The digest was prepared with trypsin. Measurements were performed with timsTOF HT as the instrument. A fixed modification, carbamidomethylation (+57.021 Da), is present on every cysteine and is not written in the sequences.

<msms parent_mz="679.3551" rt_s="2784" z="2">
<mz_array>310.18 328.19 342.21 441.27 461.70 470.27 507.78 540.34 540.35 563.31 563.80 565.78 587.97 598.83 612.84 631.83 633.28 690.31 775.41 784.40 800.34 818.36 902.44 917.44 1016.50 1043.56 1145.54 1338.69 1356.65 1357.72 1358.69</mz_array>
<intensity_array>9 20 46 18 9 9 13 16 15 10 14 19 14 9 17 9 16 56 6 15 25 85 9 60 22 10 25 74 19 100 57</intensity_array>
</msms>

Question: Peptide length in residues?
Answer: Peptide length = 12 residues.

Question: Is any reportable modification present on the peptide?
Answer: No, there is none to report.

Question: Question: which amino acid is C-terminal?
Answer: D, aspartate.

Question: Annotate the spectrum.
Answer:
ion	m/z
int. VEV	328.19
b3	342.21
b4	441.27
b5	540.34
b10^2	563.31
b11^2	612.84
y5	633.28
y6	690.31
y7-18	800.34
y7	818.36
y8	917.44
y9	1016.50
y10	1145.54

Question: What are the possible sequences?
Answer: LVEVVQGDREVD
Match confidence: 0.99